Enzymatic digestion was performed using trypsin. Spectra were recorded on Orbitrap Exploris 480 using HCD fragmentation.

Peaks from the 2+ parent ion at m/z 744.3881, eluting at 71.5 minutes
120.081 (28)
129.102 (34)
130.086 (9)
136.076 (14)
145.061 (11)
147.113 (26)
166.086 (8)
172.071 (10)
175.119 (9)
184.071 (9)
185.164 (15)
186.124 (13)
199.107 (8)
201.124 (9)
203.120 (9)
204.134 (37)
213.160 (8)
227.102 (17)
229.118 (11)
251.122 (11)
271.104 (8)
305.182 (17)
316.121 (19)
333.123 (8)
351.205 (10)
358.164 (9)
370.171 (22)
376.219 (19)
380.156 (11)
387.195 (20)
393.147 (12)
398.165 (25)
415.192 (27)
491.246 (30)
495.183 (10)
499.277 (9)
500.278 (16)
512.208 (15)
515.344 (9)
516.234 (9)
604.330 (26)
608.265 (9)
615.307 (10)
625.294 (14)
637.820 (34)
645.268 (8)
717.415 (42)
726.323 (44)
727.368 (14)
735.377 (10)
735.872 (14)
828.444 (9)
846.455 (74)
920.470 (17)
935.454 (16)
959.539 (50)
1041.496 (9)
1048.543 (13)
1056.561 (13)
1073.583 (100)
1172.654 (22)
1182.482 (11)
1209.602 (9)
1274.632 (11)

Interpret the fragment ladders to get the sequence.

Converting the precursor at m/z 744.3881 (2+) to neutral mass gives 1486.762 Da.

y series, read from the C-terminus, starting from water plus a proton (19.018):
y1 147.113: +128.095 = K
y2 204.134: +57.021 = G
y3 305.182: +101.048 = T
y4 376.219: +71.037 = A
y5 491.246: +115.027 = D
y6 604.330: +113.084 = L/I
y7 717.415: +113.085 = L/I
y8 846.455: +129.040 = E
y9 959.539: +113.084 = L/I
y10 1073.583: +114.044 = N
y11 1172.654: +99.071 = V
What remains between the final y ion and the whole peptide (MH+)? 315.11 = a gap that fits E + W (order open)

b series (read from the N-terminus; start 1.007, a proton):
b2 145.061: +144.054 = a gap that fits G + S (order open)
b4 316.121: +171.060 = a gap that fits G + N (order open)
b5 415.192: +99.071 = V

Together the steps give (144.054 Da)(171.060 Da)VNLELLDATGK, with each open stretch written as its mass. Leu and Ile weigh the same, so both are written L.

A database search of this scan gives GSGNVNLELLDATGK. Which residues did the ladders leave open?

- GS: calculated 144.053, observed 144.054
- GN: calculated 171.064, observed 171.060
Whole peptide: calculated 1486.763 Da, measured 1486.762.

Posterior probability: 0.99
Ion assignments: y10 (1073.583); y8 (846.455); y9 (959.539); y7 (717.415); y2 (204.134); y1-18 (129.102); y5 (491.246); b5 (415.192); y1 (147.113); y6 (604.330); b5-17 (398.165); y11 (1172.654); y4 (376.219); b4 (316.121); y3 (305.182); b6-17 (512.208); b7-17 (625.294); p-17^2 (735.872); y10-17 (1056.561); y2-18 (186.124); b2 (145.061); internal LD (229.118); internal GN (172.071); p-18^2 (735.377); internal LD-28 (201.124); b3-18 (184.071); y8-18 (828.444); y1-17 (130.086)